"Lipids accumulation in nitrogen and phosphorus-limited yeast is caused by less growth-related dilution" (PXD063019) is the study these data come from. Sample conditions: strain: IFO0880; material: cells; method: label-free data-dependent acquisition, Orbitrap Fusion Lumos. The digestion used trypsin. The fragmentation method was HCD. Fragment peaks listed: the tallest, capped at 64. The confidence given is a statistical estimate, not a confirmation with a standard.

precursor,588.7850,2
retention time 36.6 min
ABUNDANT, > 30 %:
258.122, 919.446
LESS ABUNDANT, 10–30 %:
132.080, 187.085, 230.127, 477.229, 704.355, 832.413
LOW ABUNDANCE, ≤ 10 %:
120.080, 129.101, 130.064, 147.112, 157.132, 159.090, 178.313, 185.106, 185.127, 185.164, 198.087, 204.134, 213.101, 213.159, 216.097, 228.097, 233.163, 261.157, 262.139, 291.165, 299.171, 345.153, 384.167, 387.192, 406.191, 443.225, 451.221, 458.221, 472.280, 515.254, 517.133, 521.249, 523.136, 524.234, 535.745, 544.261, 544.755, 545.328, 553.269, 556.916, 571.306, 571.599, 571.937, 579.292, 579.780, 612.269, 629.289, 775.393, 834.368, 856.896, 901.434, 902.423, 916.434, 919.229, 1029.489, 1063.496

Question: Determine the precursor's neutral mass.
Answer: 1175.555 Da, which is the difference m/z − 1.00728 multiplied by 2.

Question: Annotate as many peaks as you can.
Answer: 147.112 (y1) | 204.134 (y2) | 291.165 (y3) | 406.191 (y4) | 477.229 (y5) | 704.355 (y7) | 775.393 (y8) | 832.413 (y9) | 919.446 (y10) | 553.269 (y11^2) | 258.122 (b2) | 345.153 (b3) | 129.101 (y1-H2O) | 901.434 (y10-H2O) | 902.423 (y10-NH3) | 451.221 (y10-H2O^2) | 544.261 (y11-H2O^2) | 544.755 (y11-NH3^2) | 384.167 (b4-H2O) | 230.127 (a2) | 579.780 (p-H2O^2) | 157.132 (int. LA-CO) | 185.127 (int. LA) | 198.087 (int. SGA-H2O) | 216.097 (int. SGA) | 299.171 (int. ANL) | 159.090 (immonium W)

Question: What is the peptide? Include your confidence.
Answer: AWSGANLADSGK (confidence 0.99)

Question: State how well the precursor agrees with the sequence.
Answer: Taking 588.7858 as the calculated m/z, the error equals -1.4 ppm.

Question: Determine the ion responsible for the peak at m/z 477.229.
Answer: The peak at m/z 477.229 is assigned to y5, which represents the last 5 residues (ADSGK), charge 1+.